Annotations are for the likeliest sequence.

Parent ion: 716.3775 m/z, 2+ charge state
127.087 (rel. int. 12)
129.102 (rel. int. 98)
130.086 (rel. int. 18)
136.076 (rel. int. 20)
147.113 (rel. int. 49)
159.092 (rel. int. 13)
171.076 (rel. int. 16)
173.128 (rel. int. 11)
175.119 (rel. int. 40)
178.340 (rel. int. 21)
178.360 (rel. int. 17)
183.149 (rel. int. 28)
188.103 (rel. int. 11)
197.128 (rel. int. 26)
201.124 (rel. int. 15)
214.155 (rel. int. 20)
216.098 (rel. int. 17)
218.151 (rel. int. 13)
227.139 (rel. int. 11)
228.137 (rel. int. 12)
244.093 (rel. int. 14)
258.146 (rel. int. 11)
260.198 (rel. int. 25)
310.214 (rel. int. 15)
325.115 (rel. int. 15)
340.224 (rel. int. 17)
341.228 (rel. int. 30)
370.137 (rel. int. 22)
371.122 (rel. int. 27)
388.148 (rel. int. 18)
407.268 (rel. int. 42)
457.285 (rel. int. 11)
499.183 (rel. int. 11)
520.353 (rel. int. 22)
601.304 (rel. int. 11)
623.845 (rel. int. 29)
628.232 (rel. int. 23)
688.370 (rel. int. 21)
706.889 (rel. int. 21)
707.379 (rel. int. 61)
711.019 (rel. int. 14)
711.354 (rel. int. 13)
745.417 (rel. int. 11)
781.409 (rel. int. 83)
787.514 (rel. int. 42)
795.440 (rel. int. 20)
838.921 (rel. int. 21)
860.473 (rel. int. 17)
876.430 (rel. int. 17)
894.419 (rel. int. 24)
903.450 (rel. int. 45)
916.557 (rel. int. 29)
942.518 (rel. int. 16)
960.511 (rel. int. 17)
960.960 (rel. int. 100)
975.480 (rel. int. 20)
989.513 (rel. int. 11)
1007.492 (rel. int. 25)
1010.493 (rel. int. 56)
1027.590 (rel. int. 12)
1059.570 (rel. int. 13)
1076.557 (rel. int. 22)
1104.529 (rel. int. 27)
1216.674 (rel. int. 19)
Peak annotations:
- 129.10: y(1)-H2O
- 707.38: precursor-H2O 2+
- 147.11: y(1)
- 787.51: y(7)
- 407.27: y(3)
- 916.56: y(8)
- 371.12: b(4)-NH3
- 260.20: y(2)
- 1007.49: b(10)-H2O
- 628.23: b(6)-NH3
- 370.14: b(4)-H2O
- 520.35: y(4)
- 1216.67: y(11)
- 130.09: y(1)-NH3
- 388.15: b(4)
- 216.10: b(2)
- 310.21: int PVI
- 1027.59: y(9)-NH3
- 499.18: b(5)-NH3
- 457.29: int PVIF
- 188.10: a(2)
Sequence: QSGDQEAPVIFLK [confident]
Precursor error: -0.1 ppm; Explained intensity: 37%; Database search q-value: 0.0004; Neutral mass: 1430.740 Da; Order taken from the database: Q1-S2, G3-D4, A7-V9

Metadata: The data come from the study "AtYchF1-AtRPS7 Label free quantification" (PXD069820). The analysed material came from Arabidopsis thaliana. Recorded for this sample: material: whole seedlings; time: 11 days old. The digesting enzyme was trypsin. Instrument = Orbitrap Fusion Lumos; fragmentation = HCD.